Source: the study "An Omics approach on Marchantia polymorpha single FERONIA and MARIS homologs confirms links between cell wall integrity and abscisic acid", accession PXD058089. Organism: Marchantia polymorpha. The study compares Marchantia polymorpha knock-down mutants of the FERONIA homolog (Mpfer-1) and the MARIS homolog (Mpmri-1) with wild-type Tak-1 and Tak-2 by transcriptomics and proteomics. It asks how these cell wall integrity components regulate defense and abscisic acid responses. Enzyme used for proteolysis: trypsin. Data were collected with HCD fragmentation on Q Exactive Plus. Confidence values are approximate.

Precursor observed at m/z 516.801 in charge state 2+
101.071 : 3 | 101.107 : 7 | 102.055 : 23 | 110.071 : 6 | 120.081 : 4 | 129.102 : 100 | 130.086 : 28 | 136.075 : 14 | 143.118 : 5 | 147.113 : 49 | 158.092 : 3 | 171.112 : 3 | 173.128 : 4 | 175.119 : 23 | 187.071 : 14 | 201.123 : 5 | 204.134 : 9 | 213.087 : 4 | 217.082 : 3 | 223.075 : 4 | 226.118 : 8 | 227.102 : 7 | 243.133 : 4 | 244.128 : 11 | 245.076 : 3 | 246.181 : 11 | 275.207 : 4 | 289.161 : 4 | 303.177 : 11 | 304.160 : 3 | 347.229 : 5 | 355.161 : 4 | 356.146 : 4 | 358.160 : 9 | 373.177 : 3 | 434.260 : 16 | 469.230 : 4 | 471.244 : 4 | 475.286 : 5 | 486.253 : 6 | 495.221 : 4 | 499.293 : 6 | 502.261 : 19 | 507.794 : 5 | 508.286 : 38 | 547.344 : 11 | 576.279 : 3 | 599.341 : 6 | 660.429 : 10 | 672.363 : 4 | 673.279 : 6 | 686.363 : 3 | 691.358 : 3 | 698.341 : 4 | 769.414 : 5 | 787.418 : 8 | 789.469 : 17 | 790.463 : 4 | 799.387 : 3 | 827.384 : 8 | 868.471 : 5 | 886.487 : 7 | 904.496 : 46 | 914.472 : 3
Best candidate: KDELISTVK
Est. probability: 99%
Elemental formula: C45H81N11O16
Theoretical neutral mass: 1031.5863 Da
Explained intensity: 71%
Bonds covered: 8 of 8
Observed mass: 1031.587 Da
Residues the ladder does not order: none
Identified fragments: 101.107 a1, 102.055 imm(E), 129.102 y1-H2O, 130.086 y1-NH3, 147.113 y1, 173.128 internal-IS-CO, 201.123 internal-IS, 217.082 internal-DE-CO, 226.118 b2-H2O, 227.102 b2-NH3, 243.133 internal-EL, 244.128 b2, 245.076 internal-DE, 246.181 y2, 347.229 y3, 355.161 b3-H2O, 356.146 b3-NH3, 358.160 internal-DEL, 434.260 y4, 469.230 b4-NH3, 471.244 internal-DELI, 486.253 b4, 507.794 parent-H2O²⁺, 508.286 parent-NH3²⁺, 547.344 y5, 599.341 b5, 660.429 y6, 769.414 b7-H2O, 787.418 b7, 789.469 y7, 868.471 b8-H2O, 886.487 b8, 904.496 y8